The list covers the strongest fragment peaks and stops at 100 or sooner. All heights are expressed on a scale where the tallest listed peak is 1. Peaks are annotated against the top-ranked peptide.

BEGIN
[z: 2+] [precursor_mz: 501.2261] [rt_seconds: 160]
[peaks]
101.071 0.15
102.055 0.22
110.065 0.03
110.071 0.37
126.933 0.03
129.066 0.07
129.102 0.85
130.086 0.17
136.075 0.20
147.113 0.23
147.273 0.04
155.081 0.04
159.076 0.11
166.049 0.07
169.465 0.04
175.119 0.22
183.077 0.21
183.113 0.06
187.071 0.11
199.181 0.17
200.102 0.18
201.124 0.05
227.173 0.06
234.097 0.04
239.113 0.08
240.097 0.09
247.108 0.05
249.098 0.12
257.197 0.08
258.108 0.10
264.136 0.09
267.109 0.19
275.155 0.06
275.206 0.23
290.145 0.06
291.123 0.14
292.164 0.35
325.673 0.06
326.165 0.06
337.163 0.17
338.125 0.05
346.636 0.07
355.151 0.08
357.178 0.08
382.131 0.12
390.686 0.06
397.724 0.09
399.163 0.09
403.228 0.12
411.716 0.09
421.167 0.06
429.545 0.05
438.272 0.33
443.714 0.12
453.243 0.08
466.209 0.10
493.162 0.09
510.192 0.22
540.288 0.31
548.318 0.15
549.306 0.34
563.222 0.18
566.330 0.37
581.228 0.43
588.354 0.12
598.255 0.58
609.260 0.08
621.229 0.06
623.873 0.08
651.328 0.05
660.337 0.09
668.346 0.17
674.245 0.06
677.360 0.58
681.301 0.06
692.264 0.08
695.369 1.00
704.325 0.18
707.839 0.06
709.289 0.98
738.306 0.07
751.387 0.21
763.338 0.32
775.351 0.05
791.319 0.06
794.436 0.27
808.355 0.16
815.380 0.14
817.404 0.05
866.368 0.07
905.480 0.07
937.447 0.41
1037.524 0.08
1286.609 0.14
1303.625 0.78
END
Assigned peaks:
mz,ion
175.119,y1 +R
290.145,y2 +D
403.228,y3 +L
540.288,y4 +H
668.346,y5 +Q
815.380,y6 +M(+15.99)
443.714,y7^2 +A
187.071,b2 +DA
325.673,y5-H2O^2
326.165,y5-NH3^2
751.387,y6-CH4SO
411.716,y7-CH4SO^2
763.338,b7-CH4SO
159.076,a2
101.071,imm Q
110.071,imm H
Best hit: DAM(+15.99)QHLDR (prob. 0.90)
Modifications: oxidation on M3
Formula: C39H64N14O15S
Theoretical neutral mass: 1000.4396 Da
Error: -2.0 ppm
Bonds covered: 7 of 7
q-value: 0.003
Precursor neutral mass: 1000.438 Da
Stretches of unproven order: none

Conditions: The sample: material: cells. The digestion used trypsin. Instrument of acquisition: Orbitrap Fusion Lumos.